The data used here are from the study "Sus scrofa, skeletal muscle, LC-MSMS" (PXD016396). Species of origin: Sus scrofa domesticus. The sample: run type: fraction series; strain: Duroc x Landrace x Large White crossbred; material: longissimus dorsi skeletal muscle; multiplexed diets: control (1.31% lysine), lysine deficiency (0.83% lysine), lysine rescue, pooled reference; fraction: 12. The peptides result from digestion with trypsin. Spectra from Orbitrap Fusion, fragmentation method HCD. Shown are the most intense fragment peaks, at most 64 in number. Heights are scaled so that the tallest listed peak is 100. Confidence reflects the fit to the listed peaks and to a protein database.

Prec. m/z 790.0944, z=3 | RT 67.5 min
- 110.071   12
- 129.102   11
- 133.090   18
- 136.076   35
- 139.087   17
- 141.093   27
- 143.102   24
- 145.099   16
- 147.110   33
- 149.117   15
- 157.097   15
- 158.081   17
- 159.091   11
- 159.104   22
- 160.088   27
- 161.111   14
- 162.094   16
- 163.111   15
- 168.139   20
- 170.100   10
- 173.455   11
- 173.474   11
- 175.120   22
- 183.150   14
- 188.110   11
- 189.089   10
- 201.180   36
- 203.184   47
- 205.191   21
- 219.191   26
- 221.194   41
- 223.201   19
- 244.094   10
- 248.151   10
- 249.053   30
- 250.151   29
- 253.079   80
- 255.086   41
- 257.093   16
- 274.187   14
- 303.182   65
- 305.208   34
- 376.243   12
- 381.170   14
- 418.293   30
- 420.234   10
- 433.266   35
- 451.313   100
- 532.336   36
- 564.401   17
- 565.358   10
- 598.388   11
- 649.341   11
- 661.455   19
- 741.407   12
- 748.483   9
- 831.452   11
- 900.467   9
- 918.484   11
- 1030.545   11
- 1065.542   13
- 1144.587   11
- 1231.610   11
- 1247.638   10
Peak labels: 451.313 is y1 +K(itraq8), 564.401 is y2 +L, 661.455 is y3 +P, 748.483 is y4 +S, 433.266 is b1 +(itraq8)-Q, 532.336 is b2 +V, 831.452 is b5 +PSD, 918.484 is b6 +S, 1065.542 is b7 +F, 274.187 is y2-NH3++, 900.467 is b6-H2O
Top candidate: (itraq8)-QVPSDSFFNFFSPLK(itraq8), 99%
Elemental formula: C99[13C]14H166N24[15N]2O29
Precursor error: -4.7 ppm
Source protein: Nucleosome assembly protein 1 like 4 (NAP1L4, A0A5G2QGC0)
Protein positions: 279-293
Neutral mass: 2367.261 Da
Residues the ladder does not order: P3-D5, F8-F11